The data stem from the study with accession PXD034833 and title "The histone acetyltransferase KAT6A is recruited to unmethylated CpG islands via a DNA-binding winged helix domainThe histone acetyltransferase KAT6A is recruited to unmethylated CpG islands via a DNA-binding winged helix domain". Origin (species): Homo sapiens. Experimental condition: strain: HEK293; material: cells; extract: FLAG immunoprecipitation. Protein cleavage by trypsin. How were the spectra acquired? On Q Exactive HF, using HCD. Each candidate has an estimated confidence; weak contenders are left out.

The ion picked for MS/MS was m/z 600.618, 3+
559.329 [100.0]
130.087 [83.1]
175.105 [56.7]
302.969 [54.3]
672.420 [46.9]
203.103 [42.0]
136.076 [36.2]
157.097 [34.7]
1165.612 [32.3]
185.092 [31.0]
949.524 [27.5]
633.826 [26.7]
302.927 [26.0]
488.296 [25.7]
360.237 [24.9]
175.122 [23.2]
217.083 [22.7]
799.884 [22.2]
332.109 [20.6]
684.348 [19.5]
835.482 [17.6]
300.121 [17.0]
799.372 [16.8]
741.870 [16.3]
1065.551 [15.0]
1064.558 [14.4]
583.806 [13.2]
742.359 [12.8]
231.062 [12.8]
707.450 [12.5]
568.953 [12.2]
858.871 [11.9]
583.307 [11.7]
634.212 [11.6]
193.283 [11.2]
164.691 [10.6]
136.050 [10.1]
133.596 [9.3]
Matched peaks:
| m/z | ion |
|---|---|
| 175.122 | y1 +R |
| 360.237 | y3 +GK |
| 488.296 | y4 +Q |
| 559.329 | y5 +A |
| 672.420 | y6 +I |
| 835.482 | y7 +Y |
| 949.524 | y8 +N |
| 1064.558 | y9 +D |
| 1165.612 | y10 +T |
| 583.307 | y10++ |
| 633.826 | y11++ +T |
| 684.348 | y12++ +T |
| 741.870 | y13++ +D |
| 799.372 | y14++ +D |
| 203.103 | b2 +TT |
| 185.092 | b2-H2O |
| 300.121 | b3-H2O |
| 175.105 | a2 |
| 217.083 | int TD |
| 231.062 | int DD |
| 332.109 | int TDD |
| 136.076 | imm. Y |
| 583.806 | y10++ isotope |
Candidate sequences:
1. TTDDTTTDNYIAQGKR (high, 99%)
Modified residues: none
Formula: C73H118N22O31
Calculated monoisotopic mass: 1798.8333 Da
Bond coverage: 13 of 15
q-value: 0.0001
Neutral mass: 1798.832 Da
Order not shown by the fragments: G14-K15